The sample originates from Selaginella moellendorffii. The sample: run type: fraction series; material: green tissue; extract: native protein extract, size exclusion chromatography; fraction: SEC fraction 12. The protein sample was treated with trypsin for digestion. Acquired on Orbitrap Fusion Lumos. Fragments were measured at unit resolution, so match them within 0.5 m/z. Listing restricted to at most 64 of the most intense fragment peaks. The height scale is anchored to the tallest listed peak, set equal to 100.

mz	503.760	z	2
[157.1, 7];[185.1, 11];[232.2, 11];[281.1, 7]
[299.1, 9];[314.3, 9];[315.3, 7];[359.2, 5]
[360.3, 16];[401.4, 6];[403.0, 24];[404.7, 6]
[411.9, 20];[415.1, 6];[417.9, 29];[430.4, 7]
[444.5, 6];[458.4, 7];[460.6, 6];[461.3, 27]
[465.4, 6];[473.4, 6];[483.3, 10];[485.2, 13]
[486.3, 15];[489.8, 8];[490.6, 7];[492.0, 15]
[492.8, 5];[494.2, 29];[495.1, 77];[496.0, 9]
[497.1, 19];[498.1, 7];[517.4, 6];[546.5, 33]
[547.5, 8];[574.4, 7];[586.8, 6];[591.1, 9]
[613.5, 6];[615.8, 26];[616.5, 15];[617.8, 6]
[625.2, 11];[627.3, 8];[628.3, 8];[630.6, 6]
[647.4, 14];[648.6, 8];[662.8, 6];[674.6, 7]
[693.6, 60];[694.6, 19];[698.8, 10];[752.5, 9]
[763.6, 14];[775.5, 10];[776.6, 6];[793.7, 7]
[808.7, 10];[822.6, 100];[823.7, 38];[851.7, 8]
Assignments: 822.6 is y6; 495.1 is precursor-18(2+); 693.6 is y5; 823.7 is y6+i; 546.5 is y4; 461.3 is b4; 411.9 is y6(2+); 694.6 is y5+i; 360.3 is y3; 647.4 is b5; 232.2 is y2; 185.1 is b2; 775.5 is b6; 314.3 is b3; 547.5 is y4+i; 776.6 is b6+i
Putative peptide: AIEFWQGR (0.99)
Theoretical neutral mass: 1005.5032 Da
Matched intensity: 49%
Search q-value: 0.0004
Neutral mass: 1005.505 Da